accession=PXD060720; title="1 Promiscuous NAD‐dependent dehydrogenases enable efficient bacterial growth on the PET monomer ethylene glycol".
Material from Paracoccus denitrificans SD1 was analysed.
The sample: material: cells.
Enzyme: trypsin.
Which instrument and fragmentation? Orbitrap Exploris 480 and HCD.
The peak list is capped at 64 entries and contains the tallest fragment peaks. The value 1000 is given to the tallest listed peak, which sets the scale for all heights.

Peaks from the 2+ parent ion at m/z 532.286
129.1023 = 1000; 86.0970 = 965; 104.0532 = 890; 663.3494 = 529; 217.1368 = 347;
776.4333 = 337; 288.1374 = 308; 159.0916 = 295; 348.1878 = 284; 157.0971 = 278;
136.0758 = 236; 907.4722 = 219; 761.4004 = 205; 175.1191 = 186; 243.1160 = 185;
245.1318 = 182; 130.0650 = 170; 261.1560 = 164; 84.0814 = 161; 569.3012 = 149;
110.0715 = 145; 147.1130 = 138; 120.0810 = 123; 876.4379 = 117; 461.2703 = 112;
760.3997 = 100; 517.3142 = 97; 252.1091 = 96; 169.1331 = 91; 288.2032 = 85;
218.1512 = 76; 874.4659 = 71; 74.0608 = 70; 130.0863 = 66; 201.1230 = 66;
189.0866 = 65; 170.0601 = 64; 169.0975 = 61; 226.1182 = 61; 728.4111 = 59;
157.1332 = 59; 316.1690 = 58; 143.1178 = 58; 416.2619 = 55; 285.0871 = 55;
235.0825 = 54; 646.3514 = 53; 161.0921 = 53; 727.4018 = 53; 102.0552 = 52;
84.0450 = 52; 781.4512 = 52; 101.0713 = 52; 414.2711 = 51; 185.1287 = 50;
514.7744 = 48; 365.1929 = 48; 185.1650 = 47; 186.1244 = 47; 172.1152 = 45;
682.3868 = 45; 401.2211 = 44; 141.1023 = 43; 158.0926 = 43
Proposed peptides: {"GVMLMALSNK": "99%"}
Modified residues: none | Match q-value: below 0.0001 | From protein: Glutamine-dependent NAD(+) synthetase (nadE, A1B0C1) | Protein positions: 384-393 | Observed mass: 1062.557 Da | Residues whose order the peaks leave open: G1-V2, M5-A6
Fragment assignments: y1 +K (147.1130), y2 +N (261.1560), y3 +S (348.1878), y4 +L (461.2703), y6 +MA (663.3494), y7 +L (776.4333), y8 +M (907.4722), b2 +GV (157.0971), b3 +M (288.1374), b4 +L (401.2211), y1-17 (130.0863), a2 (129.1023), internal AL-28 (157.1332), internal AL (185.1287), internal LS (201.1230), internal ML-28 (217.1368), internal ML (245.1318), internal LMA (316.1690), imm K-17 (84.0814), imm L/I (86.0970), imm M (104.0532)